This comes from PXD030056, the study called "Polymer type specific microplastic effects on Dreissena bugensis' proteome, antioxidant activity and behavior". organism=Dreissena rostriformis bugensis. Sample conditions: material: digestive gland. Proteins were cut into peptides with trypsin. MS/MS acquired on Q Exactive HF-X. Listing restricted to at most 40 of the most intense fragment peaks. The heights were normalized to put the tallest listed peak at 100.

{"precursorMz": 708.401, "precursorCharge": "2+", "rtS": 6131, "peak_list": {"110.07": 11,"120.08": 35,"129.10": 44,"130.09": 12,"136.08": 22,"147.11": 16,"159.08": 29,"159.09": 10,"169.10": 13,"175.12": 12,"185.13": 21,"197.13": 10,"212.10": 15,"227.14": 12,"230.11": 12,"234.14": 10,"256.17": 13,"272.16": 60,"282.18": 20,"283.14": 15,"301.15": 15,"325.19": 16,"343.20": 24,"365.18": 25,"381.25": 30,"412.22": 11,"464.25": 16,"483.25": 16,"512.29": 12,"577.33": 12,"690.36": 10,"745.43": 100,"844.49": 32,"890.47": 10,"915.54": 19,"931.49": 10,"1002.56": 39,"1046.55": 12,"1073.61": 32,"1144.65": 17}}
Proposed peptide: SALAASAVPALVMSK
Confidence: firm, 99%
Other contenders: -
Mods: none | Monoisotopic mass: 1414.7854 Da | Intensity explained: 80% | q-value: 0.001 | Source protein: Large ribosomal subunit protein uL4 C-terminal domain-containing protein (DPMN_106586, A0A9D4QJX5) | Measured neutral mass: 1414.787 Da
Identified fragments:
y1-H2O	129.10
y1-NH3	130.09
y1	147.11
b2	159.08
internal PA	169.10
internal AL	185.13
internal VP	197.13
internal AAS-H2O	212.10
internal AAS	230.11
y2	234.14
internal ALA	256.17
b3	272.16
internal PAL	282.18
internal AASA	301.15
b4-H2O	325.19
b4	343.20
y3	365.18
internal VPAL	381.25
y4	464.25
b6-H2O	483.25
internal PALVM	512.29
y5	577.33
y7	745.43
y8	844.49
y9	915.54
y10	1002.56
y11	1073.61
y12	1144.65